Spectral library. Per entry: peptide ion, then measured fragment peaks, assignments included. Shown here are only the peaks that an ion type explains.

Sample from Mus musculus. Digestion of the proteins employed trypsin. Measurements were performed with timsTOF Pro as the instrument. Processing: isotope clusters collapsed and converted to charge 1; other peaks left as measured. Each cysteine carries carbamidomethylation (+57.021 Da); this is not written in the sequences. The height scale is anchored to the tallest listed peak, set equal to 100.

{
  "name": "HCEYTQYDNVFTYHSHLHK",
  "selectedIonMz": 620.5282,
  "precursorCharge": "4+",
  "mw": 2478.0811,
  "mz_array": [279.098,298.096,346.125,393.140,409.128,427.137,554.263,562.207,572.186,590.201,673.239,691.248,740.398,758.403,801.297,819.308,921.467,1022.512,1080.381,1097.395,1151.567,1169.584,1268.652,1382.689,1480.702,1497.719,1643.756,1660.784,1771.818],
  "intensity_array": [6,17,11,15,11,44,4,9,5,99,93,33,5,26,20,58,23,36,4,7,22,80,16,30,19,100,17,70,28],
  "annotation": ["int YD","b2+","b5++","int YDN","b3-H2O+","b3+","y13+++","a4+","b4-H2O+","b4+","b5-H2O+","b5+","y6-H2O+","y6+","b6-H2O+","b6+","y7+","y8+","b8-NH3+","b8+","y9-H2O+","y9+","y10+","y11+","y12-NH3+","y12+","y13-NH3+","y13+","y14-NH3+"]
}
Estimated probability: 99%